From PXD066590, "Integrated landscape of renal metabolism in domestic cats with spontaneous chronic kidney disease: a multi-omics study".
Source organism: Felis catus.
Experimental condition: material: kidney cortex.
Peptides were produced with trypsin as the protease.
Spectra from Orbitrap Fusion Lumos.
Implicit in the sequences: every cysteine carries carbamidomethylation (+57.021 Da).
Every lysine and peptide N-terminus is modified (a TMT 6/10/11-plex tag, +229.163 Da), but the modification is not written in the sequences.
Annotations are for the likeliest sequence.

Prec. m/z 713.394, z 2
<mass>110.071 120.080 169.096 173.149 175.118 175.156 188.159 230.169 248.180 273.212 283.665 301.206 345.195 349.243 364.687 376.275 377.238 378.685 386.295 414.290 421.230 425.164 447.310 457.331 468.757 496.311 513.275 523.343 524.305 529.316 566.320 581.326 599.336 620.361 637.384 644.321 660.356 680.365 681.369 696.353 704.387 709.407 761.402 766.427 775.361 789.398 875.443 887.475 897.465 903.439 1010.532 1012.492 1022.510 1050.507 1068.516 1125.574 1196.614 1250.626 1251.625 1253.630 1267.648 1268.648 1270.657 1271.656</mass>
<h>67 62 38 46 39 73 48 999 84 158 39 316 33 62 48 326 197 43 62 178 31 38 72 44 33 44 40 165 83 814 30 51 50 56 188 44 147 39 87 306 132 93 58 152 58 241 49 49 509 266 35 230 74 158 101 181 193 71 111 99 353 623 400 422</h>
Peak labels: 120.08 imm(F), 230.17 cleaved tag, 273.21 a1, 301.21 b1, 376.28 y1, 386.30 a2, 414.29 b2, 523.34 y2, 529.32 b3, 620.36 y3-NH3, 637.38 y3, 660.36 b4, 704.39 p-H2O++, 761.40 a5, 766.43 y4, 789.40 b5, 875.44 a6, 897.47 y5, 903.44 b6, 1012.49 y6, 1022.51 a7, 1050.51 b7, 1125.57 y7
Top hit: ALDMENFK [secure]
Modified residues: only the fixed ones
Molecular formula: C58[13C]8H106N12[15N]2O18S
Cleavages seen: 7 of 7
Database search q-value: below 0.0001
Source protein: Inter-alpha-trypsin inhibitor heavy chain 2 (ITIH2, A0ABI7Y5K4)
Protein positions: 159-166
Taxon: Felis catus
Neutral mass: 1424.773 Da